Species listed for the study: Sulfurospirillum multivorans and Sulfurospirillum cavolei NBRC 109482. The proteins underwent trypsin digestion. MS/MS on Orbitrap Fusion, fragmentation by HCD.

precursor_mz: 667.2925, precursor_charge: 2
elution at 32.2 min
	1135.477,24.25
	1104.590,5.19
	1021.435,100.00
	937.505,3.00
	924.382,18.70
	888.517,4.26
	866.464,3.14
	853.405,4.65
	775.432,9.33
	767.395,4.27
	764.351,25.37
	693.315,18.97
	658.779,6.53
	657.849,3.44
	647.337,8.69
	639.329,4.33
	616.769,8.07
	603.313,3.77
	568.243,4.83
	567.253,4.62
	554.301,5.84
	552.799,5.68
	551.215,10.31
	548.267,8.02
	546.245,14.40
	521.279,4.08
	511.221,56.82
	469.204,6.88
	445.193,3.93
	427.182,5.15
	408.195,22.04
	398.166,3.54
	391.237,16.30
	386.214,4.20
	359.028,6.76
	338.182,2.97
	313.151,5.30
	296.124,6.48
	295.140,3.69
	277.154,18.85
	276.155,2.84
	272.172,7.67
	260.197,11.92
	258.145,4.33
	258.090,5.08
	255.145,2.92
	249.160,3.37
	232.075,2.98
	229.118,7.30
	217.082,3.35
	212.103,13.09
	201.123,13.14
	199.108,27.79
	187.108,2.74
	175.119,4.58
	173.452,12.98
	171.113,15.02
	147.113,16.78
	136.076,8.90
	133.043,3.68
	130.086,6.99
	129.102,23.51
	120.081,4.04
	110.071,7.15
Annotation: {"y8": 1021.435, "y8++": 511.221, "b2": 199.108, "y6": 764.351, "y9": 1135.477, "y5": 693.315, "y7": 924.382, "a2": 171.113, "y4": 546.245, "int(PN)": 212.103, "y10++": 616.769, "y2": 272.172, "p-NH3++": 658.779, "b3-NH3": 296.124, "b3": 313.151, "int(PC(cam))": 258.090, "y9++": 568.243, "y1": 175.119, "y3": 386.214, "imm. F": 120.081, "b3-H2O": 295.140, "imm. C(cam)": 133.043, "int(C(cam)A)": 232.075, "y2-NH3": 255.145}
Assignment: TPNPC(cam)AFC(cam)NPR
Certainty: 99%
Alternative assignments: none in contention
Modified residues: carbamidomethylation on C5 and carbamidomethylation on C8
Molecular formula: C55H84N18O17S2
Monoisotopic mass: 1332.5703 Da
Share of listed intensity explained: 56%
Backbone bonds with an ion: 10 of 10
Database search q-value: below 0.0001
Looks chimeric with: DLSEIKVGGASEK, 2+, precursor 666.85. Ions: y1 147.113, b2 229.118, y2 276.155, b4 445.193, y6 548.267, y7 647.337, y8 775.432, y9 888.517, y11 1104.590